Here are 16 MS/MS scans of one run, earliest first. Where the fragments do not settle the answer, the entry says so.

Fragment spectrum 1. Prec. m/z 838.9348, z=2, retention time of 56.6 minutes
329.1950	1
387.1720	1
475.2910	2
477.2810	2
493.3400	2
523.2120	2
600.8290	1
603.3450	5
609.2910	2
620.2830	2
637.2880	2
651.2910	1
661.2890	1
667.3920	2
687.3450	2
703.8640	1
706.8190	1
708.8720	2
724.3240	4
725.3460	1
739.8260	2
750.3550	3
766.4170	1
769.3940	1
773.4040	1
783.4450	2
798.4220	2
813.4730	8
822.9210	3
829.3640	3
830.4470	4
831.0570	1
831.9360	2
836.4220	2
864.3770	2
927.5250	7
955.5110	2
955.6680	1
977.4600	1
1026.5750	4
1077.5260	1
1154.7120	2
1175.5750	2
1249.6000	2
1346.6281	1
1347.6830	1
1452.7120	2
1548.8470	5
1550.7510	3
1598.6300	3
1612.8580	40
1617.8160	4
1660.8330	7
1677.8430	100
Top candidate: M[Oxidation]LDM[Oxidation]KVNPIQGLASK
Conf.: 90%
Calculated monoisotopic mass: 1675.8637 Da | Intensity explained: 13% | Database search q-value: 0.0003
Fragment matches: {"y5": 475.2910, "y6": 603.3450, "y8": 813.4730, "y9": 927.5250, "y10": 1026.5750, "y11": 1154.7120, "y13^2": 708.8720, "b5": 651.2910, "b6": 750.3550}

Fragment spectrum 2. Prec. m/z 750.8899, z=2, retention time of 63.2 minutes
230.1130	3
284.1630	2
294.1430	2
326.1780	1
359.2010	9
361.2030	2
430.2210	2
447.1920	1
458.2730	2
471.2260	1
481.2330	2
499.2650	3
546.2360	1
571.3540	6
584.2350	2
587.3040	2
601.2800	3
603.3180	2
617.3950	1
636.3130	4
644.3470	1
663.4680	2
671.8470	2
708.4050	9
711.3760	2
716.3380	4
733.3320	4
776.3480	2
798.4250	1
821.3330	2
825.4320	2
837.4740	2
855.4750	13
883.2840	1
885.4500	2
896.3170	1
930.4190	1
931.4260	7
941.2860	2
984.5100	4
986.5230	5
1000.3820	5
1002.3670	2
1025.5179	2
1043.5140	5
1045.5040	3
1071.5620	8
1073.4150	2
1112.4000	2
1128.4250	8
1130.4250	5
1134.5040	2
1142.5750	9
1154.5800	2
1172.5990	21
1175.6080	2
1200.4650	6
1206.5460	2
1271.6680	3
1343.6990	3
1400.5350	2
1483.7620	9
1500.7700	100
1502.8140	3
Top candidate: SAAVTSEFHLVPSR
Conf.: 99%
Calculated monoisotopic mass: 1499.7732 Da | Intensity explained: 62% | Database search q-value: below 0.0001
Fragment matches: {"y3": 359.2010, "y4": 458.2730, "y5": 571.3540, "y6": 708.4050, "y7": 855.4750, "y8": 984.5100, "y9": 1071.5620, "y10": 1172.5990, "y11": 1271.6680, "y12^2": 671.8470, "b3": 230.1130, "b5": 430.2210, "b9": 930.4190, "b10": 1043.5140, "b11": 1142.5750, "y7-18": 837.4740, "y10-18": 1154.5800, "b10-18": 1025.5179, "precursor": 1500.7700}

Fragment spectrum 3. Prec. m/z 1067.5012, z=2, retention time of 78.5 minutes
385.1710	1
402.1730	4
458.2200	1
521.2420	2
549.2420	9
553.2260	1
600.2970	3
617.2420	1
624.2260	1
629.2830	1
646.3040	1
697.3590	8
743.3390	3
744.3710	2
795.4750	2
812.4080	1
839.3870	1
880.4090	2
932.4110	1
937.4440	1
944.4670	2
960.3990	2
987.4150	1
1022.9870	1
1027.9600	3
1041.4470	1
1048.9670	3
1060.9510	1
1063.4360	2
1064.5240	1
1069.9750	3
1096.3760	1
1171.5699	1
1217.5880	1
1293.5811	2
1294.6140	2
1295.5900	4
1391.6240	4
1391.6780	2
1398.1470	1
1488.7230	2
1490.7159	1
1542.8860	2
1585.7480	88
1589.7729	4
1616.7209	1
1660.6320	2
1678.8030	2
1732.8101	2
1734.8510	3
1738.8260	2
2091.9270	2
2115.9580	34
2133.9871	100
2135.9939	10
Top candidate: QSWFPPPPPGYNASSSTGTR
Conf.: 90%
Calculated monoisotopic mass: 2132.9916 Da | Intensity explained: 64% | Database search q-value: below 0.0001
Fragment matches: {"y9": 880.4090, "y13": 1294.6140, "y14": 1391.6780, "y15": 1488.7230, "y16": 1585.7480, "y17": 1732.8101, "b3": 402.1730, "b4": 549.2420, "b5": 646.3040, "b6": 743.3390, "b8": 937.4440, "b5-17": 629.2830, "precursor": 2133.9871}

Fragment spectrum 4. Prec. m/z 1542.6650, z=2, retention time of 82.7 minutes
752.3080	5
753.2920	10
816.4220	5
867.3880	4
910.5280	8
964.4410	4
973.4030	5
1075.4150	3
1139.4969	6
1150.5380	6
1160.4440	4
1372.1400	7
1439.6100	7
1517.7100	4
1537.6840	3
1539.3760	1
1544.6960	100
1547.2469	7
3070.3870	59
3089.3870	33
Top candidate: DESNEIEMTIPGLDWGM[Oxidation]EEVM[Oxidation]QKDQK
Conf.: 30%
Next best: DESNEIEM[Oxidation]TIPGLDWGMEEVM[Oxidation]QKDQK (prob. 25%)
Fragment matches, assuming the first: {"y9": 1150.5380, "b14": 1544.6960}

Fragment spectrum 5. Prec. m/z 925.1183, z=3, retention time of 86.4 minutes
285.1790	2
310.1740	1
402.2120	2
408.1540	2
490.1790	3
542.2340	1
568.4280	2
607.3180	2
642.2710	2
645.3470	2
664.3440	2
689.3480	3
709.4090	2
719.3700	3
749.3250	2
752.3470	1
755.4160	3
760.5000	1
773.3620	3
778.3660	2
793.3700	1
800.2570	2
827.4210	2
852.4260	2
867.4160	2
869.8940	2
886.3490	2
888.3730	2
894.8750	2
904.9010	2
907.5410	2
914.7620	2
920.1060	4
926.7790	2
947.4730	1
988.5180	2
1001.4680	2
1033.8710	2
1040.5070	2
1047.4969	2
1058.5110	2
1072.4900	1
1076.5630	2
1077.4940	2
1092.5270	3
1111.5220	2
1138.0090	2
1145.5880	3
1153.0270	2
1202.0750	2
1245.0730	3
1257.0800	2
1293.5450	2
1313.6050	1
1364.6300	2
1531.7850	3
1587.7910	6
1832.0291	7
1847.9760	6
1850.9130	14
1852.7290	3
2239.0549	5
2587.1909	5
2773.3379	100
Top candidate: GKVSYQDYEIEISDASEVEKEINK
Conf.: 90%
Calculated monoisotopic mass: 2772.3341 Da | Intensity explained: 8% | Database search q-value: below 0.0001
Fragment matches: {"y8": 988.5180, "y15^2": 852.4260, "y19": 2239.0549, "y21^2": 1245.0730, "b7": 778.3660, "b22^2": 1257.0800, "y9-17": 1058.5110, "y18-17^2": 1047.4969, "y19-17^2": 1111.5220}

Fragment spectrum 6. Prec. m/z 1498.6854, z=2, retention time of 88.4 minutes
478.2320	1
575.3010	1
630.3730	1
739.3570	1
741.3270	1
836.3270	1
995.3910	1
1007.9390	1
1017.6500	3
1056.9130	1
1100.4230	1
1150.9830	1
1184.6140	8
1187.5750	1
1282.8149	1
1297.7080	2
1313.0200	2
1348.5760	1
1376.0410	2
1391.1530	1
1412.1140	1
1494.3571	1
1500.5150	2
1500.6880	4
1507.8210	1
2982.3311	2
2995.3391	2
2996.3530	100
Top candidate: VEM[Oxidation]GTSSQNDVDM[Oxidation]SWIPQETLNQINK
Conf.: 60%
Fragment matches: {"y10": 1184.6140, "y11": 1297.7080, "precursor": 2996.3530}

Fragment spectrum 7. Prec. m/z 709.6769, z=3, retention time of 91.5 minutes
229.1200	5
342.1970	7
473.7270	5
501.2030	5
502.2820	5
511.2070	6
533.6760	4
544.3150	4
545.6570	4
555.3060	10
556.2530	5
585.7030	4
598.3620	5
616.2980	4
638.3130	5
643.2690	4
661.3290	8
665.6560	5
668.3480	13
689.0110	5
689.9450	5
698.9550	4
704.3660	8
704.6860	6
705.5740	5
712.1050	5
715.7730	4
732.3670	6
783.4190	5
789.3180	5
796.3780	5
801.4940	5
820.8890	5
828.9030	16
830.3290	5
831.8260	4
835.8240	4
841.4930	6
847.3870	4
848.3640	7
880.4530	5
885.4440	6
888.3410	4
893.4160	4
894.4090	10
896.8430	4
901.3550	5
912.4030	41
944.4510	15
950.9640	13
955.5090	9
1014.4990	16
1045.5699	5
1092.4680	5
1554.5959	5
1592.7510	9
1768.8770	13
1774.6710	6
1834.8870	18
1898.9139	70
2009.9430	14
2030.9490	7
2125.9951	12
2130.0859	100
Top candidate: VELEAKVDALM[Oxidation]DEINFM[Oxidation]K
Conf.: 90%
Calculated monoisotopic mass: 2126.0275 Da | Intensity explained: 33% | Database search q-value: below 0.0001
Fragment matches: {"y5": 668.3480, "y7": 912.4030, "y14^2": 828.9030, "y15^2": 893.4160, "y16": 1898.9139, "y17^2": 1014.4990, "b2": 229.1200, "b3": 342.1970, "b9": 955.5090, "y7-18": 894.4090, "y17-18": 2009.9430}

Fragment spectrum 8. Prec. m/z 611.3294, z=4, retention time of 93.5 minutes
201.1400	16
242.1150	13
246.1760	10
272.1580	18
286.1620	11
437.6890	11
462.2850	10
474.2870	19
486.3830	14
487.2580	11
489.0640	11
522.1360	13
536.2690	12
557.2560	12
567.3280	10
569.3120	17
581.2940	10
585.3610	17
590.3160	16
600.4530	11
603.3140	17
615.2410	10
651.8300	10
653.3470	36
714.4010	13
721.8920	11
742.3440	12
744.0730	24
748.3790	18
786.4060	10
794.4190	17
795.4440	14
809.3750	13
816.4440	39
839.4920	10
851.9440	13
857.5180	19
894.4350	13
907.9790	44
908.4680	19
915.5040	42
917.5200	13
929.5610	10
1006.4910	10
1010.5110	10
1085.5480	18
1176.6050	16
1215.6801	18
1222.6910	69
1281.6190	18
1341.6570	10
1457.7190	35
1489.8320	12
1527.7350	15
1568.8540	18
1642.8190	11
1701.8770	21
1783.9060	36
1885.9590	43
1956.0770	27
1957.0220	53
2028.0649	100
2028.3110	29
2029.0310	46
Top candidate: LTSLAAALDENKDGKVNIDDLVK
Conf.: 90%
Calculated monoisotopic mass: 2441.3013 Da | Intensity explained: 33% | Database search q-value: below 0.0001
Fragment matches: {"y4": 474.2870, "y7": 816.4440, "y8": 915.5040, "y11": 1215.6801, "y15": 1701.8770, "y16^2": 907.9790, "y17": 1885.9590, "y18": 1957.0220, "y19": 2028.0649, "y5-18^2": 286.1620, "y14-18": 1568.8540, "internal SLA": 272.1580}

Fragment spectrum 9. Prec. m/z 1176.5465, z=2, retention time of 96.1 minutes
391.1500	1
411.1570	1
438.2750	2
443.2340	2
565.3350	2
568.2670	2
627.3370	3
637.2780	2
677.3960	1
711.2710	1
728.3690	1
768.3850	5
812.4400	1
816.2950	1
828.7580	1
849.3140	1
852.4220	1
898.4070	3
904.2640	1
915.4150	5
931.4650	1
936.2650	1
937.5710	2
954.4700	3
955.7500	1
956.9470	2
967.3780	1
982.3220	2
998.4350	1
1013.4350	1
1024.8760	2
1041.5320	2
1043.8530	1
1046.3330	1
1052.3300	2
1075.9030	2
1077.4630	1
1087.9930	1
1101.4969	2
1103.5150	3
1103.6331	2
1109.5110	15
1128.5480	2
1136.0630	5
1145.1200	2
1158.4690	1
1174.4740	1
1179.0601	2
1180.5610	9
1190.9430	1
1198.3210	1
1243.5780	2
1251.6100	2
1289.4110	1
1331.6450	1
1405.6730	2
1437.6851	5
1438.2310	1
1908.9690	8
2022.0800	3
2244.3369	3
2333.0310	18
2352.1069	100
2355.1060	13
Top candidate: DSQNPLLM[Oxidation]WAAPDPATGQNGPR
Conf.: 90%
Calculated monoisotopic mass: 2351.0964 Da | Intensity explained: 51% | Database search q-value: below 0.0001
Fragment matches: {"y4": 443.2340, "y12": 1180.5610, "y13": 1251.6100, "y14": 1437.6851, "y18^2": 954.4700, "b7": 768.3850, "b8": 915.4150, "b9": 1101.4969, "b11": 1243.5780, "b8-17": 898.4070, "precursor": 2352.1069}

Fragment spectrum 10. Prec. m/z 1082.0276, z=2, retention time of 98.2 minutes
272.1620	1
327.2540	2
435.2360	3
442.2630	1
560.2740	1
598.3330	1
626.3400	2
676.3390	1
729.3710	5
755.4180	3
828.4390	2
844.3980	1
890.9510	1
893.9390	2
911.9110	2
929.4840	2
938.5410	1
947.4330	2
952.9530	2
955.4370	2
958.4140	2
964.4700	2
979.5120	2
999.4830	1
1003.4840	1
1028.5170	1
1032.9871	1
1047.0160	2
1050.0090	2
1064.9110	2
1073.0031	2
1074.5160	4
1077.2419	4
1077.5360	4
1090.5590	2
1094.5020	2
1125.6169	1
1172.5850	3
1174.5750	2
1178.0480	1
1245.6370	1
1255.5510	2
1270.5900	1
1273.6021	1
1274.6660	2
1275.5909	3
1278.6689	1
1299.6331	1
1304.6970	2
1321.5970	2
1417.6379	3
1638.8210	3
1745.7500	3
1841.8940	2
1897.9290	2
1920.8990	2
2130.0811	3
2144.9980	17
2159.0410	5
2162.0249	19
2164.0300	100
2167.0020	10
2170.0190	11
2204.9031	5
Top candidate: QLVTSM[Oxidation]DVTETNVFFYPR
Conf.: 90%
Calculated monoisotopic mass: 2162.0354 Da | Intensity explained: 9% | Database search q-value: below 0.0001
Fragment matches: {"y3": 435.2360, "y5": 729.3710, "y6": 828.4390, "y9": 1172.5850, "y10": 1273.6021, "y15^2": 911.9110, "b4": 442.2630, "b6": 676.3390, "y16-17^2": 952.9530, "b13-17": 1417.6379, "precursor-18^2": 1073.0031}

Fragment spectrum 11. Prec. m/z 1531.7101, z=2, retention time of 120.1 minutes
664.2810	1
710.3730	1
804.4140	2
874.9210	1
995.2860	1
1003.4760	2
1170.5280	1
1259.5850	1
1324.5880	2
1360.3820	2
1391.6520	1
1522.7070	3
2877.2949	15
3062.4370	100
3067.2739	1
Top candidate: AIPELDAYEAEGLALDDEDVEELTASQR
Conf.: 60%
Fragment matches: {"y7": 804.4140, "y12": 1391.6520, "b7": 710.3730, "b12": 1259.5850, "precursor-18^2": 1522.7070, "precursor": 3062.4370}

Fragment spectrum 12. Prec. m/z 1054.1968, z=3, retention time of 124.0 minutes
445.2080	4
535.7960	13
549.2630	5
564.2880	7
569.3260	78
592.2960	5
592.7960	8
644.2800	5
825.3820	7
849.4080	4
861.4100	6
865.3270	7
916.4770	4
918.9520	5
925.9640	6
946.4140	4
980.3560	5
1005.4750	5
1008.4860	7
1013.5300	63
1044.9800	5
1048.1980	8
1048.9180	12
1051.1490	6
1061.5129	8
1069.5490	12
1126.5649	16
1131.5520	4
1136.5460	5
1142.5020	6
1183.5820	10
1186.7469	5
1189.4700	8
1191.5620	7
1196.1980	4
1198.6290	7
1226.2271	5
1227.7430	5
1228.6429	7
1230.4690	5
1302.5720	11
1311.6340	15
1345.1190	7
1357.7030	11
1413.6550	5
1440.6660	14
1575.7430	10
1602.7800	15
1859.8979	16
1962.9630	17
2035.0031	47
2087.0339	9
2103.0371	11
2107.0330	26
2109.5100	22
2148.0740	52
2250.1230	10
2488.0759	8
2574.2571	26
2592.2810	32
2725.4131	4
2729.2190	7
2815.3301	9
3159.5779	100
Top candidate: AVLTIDEKGTEAAGAM[Oxidation]FLEAIPM[Oxidation]SIPPEVK
Conf.: 60%
Fragment matches: {"y5": 569.3260, "y8": 916.4770, "y9": 1013.5300, "b12": 1228.6429, "b17^2": 861.4100, "b20": 2035.0031, "b21": 2148.0740, "b25": 2592.2810, "b25-18": 2574.2571, "precursor-18^3": 1048.1980, "internal IPM[Oxidation]S": 445.2080}

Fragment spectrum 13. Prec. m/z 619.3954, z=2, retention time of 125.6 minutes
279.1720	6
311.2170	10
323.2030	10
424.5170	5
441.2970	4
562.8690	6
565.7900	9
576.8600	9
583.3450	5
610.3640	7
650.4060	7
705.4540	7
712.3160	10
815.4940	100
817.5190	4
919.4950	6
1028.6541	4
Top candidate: LVLPYVRHLK
Conf.: 60%
Fragment matches: {"y6": 815.4940}

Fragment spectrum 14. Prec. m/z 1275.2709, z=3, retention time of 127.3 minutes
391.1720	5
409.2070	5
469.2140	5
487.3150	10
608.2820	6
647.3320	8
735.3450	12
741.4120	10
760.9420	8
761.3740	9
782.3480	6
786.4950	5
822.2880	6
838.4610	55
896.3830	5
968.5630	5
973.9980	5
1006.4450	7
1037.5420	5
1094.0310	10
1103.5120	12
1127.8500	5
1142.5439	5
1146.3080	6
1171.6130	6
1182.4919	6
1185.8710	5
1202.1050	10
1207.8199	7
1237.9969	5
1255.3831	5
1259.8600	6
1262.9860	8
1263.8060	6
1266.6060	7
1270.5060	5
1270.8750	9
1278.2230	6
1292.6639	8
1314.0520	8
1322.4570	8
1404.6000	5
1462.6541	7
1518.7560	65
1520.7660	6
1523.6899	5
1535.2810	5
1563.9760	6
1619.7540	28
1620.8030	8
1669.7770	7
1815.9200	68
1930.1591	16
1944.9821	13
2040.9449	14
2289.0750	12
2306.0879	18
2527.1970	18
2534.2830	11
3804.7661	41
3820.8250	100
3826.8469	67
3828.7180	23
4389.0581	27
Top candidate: DFQTLENWM[Oxidation]LQTLNEEPVTPEPEVEPPSAPELK
Conf.: 60%
Fragment matches: {"y7": 741.4120, "y8": 838.4610, "y12": 1292.6639, "y14": 1518.7560, "y17": 1815.9200, "y18": 1944.9821, "b12": 1523.6899, "b19": 2306.0879, "y21-17^2": 1142.5439, "b11-18": 1404.6000, "b13-17": 1619.7540, "b19-17": 2289.0750}

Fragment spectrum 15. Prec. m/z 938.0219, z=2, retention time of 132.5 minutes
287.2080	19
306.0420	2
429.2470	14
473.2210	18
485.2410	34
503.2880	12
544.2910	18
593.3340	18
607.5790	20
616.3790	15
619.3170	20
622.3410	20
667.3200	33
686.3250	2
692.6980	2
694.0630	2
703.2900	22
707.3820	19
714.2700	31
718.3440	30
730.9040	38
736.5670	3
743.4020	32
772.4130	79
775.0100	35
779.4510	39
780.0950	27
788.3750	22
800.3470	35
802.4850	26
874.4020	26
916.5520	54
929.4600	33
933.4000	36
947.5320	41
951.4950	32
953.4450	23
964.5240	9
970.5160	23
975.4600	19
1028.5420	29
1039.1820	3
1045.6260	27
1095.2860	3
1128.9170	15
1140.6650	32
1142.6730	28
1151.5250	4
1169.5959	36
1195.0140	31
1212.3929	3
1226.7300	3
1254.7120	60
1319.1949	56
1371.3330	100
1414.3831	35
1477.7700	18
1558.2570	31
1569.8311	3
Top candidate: GIFVFGNPQLSVIALGSR
Conf.: 90%
Calculated monoisotopic mass: 1874.0414 Da | Intensity explained: 14% | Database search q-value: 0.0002
Fragment matches: {"y5": 503.2880, "y6": 616.3790, "y8": 802.4850, "y11": 1140.6650, "y12": 1254.7120, "y15^2": 779.4510, "b7-17": 718.3440}

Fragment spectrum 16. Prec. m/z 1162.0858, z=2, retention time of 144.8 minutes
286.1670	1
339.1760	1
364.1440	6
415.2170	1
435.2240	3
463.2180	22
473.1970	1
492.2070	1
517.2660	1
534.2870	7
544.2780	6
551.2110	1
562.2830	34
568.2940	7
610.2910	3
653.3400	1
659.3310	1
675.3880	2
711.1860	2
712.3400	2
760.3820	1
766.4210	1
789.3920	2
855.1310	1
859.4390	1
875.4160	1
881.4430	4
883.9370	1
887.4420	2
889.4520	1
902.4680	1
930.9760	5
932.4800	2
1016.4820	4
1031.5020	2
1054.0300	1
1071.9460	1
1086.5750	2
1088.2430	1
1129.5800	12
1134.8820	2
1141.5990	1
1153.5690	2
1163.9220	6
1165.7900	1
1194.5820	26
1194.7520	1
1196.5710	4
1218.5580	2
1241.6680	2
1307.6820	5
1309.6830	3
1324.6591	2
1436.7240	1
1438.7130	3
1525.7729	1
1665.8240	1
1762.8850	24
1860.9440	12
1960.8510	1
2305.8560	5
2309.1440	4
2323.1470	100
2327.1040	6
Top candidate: SEFVVPDLELPSWLTTGNYR
Conf.: 90%
Calculated monoisotopic mass: 2322.1532 Da | Intensity explained: 72% | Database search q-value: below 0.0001
Fragment matches: {"y5": 610.2910, "y10": 1194.5820, "y11": 1307.6820, "y12": 1436.7240, "y15^2": 881.4430, "y16": 1860.9440, "y16^2": 930.9760, "y18^2": 1054.0300, "b3": 364.1440, "b4": 463.2180, "b5": 562.2830, "b6": 659.3310, "b8": 887.4420, "b9": 1016.4820, "b10": 1129.5800, "b5-18": 544.2780, "a4": 435.2240, "a5": 534.2870, "precursor-17^2": 1153.5690, "precursor": 2323.1470, "internal PDLEL": 568.2940}

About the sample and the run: Sample: Homo sapiens. The digesting enzyme was trypsin. Recorded on timsTOF Pro 2.